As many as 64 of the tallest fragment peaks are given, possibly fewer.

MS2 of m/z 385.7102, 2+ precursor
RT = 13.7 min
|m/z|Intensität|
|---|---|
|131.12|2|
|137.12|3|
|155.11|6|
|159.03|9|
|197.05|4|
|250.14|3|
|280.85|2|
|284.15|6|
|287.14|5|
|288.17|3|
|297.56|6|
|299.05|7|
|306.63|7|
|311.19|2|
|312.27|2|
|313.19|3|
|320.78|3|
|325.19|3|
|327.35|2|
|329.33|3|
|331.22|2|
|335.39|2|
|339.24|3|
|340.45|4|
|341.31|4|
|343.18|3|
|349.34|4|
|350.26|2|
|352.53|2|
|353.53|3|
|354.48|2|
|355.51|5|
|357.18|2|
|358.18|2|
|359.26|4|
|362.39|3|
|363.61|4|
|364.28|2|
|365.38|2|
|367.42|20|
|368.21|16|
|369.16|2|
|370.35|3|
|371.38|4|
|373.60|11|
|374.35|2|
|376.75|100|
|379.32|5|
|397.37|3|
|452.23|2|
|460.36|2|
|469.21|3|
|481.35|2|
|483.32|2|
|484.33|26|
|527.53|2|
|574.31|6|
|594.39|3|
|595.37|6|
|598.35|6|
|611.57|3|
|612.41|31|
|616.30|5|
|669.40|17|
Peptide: TGQSIEK[Label:13C(6)15N(2)] [99%]
PTMs: a heavy SILAC label on K7
Formula: C25[13C]6H55N7[15N]2O13
Precursor error: -0.4 ppm
Intensity explained: 55%
Cleavages seen: 5 of 6
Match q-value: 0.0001
From protein: ATP-dependent Clp protease proteolytic subunit (clpP, A6QF76)
Protein's organism: Staphylococcus aureus
Precursor neutral mass: 769.406 Da
Stretches of unproven order: S4-I5
Fragment ions: 155.11 is y1 +K[Label:13C(6)15N(2)] | 284.15 is y2 +E | 484.33 is y4 +SI | 612.41 is y5 +Q | 669.40 is y6 +G | 159.03 is b2 +TG | 287.14 is b3 +Q | 616.30 is b6 +SIE | 137.12 is y1-H2O | 594.39 is y5-H2O | 595.37 is y5-NH3 | 357.18 is b4-NH3 | 469.21 is b5-H2O | 598.35 is b6-H2O | 131.12 is a2 | 376.75 is precursor-H2O++

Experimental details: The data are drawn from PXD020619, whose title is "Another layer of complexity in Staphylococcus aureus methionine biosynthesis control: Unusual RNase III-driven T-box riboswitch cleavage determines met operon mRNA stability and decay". Origin (species): Staphylococcus aureus subsp. aureus str. Newman. Glass-bead lysis, TCEP reduction, iodoacetamide alkylation, tryptic in-solution digest, C18 ZipTip desalting; nanoLC (20 cm C18, 180 min acetonitrile gradient) on Orbitrap Elite/Velos Pro, full scan at 60,000 resolution, top-20 CID MS/MS in ion trap. The protein sample was treated with trypsin for digestion. Fragmentation = CID. Fragment masses are of low resolution, good to about 0.5 m/z.